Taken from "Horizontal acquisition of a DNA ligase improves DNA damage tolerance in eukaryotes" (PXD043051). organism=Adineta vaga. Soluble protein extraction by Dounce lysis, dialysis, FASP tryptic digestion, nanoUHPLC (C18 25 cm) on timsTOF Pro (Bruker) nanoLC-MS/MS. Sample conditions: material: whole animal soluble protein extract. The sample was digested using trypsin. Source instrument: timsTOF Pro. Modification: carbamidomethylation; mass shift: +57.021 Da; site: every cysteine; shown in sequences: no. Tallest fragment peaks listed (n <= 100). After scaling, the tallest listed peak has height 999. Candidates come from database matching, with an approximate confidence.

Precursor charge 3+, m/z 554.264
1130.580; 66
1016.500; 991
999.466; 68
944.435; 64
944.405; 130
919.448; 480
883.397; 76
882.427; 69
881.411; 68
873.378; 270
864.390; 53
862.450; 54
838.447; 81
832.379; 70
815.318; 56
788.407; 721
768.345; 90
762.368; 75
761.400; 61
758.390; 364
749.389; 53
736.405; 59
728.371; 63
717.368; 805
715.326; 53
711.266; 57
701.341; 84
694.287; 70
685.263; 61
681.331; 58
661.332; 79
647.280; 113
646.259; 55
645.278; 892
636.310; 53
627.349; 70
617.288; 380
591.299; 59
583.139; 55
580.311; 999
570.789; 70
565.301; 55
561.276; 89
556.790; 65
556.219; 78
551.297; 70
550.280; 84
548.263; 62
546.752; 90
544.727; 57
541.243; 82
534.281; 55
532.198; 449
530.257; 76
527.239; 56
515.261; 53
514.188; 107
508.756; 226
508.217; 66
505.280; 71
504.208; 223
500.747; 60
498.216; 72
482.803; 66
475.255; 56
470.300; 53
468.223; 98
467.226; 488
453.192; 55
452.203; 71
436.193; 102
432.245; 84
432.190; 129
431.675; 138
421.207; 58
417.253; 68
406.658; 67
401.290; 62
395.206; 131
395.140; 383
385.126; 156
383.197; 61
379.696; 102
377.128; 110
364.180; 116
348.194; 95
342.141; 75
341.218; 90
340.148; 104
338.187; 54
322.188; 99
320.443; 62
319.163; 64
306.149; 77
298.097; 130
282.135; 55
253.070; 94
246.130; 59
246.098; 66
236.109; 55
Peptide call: HCSFLPMAHLYER - 0.50; or HCSFLPMAHIYER - 0.50
Mass alone cannot separate the I and L versions.
Observed mass: 1659.770 Da
Annotation, assuming the first:
- b2, 298.097
- int. AHL, 322.188
- int. MAH, 340.148
- int. SFL, 348.194
- int. CSF-H2O, 377.128
- b3, 385.126
- int. CSF, 395.140
- y3, 467.226
- y8++, 508.756
- b4-H2O, 514.188
- b4, 532.198
- b9++, 541.243
- p-H2O+++, 548.263
- int. PMAHL, 550.280
- y9-NH3++, 556.790
- y9++, 565.301
- y4, 580.311
- a5, 617.288
- b5, 645.278
- y5, 717.368
- y12++, 762.368
- y6, 788.407
- b7, 873.378
- y7, 919.448
- b8, 944.405
- y8-NH3, 999.466
- y8, 1016.500